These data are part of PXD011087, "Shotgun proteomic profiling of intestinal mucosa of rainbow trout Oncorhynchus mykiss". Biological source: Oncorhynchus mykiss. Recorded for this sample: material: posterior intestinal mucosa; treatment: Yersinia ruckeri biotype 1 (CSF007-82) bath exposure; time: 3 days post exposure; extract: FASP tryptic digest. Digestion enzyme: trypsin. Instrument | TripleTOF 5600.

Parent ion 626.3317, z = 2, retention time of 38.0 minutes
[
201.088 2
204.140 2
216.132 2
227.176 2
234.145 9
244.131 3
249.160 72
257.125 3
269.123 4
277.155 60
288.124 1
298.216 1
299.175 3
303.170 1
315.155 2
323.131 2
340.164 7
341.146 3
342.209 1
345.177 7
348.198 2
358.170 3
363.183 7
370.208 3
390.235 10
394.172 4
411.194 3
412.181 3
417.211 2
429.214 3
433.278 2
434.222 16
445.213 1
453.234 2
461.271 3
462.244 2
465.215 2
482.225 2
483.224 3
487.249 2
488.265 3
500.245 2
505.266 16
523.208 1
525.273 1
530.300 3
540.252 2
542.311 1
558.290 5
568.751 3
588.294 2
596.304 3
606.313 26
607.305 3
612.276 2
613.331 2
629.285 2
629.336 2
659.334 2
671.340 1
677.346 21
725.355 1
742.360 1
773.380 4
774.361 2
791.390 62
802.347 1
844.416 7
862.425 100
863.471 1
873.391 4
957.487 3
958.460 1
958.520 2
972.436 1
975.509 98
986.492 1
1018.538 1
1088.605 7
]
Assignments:
862.425 → y9
975.509 → y10
249.160 → a2
791.390 → y8
277.155 → b2
606.313 → y6
677.346 → y7
434.222 → y4
505.266 → y5
390.235 → b3
234.145 → y2
363.183 → y3
844.416 → y9-H2O
1088.605 → y11
345.177 → y3-H2O
558.290 → b5-NH3
773.380 → y8-H2O
244.131 → int(ATA)
488.265 → y10²⁺
257.125 → int(ANA)
370.208 → int(IANA)
957.487 → y10-H2O
358.170 → int(ANAT)
461.271 → b4
227.176 → int(LI)
216.132 → y2-H2O
774.361 → y8-NH3
659.334 → y7-H2O
629.336 → b6-NH3
588.294 → y6-H2O
487.249 → y5-H2O
201.088 → int(AE)
433.278 → a4
1018.538 → b10
Matches:
1. YLIANATAAESK	99%
PTMs: none
Monoisotopic mass: 1250.6507 Da
Precursor error: -1.5 ppm
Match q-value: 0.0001
Observed mass: 1250.649 Da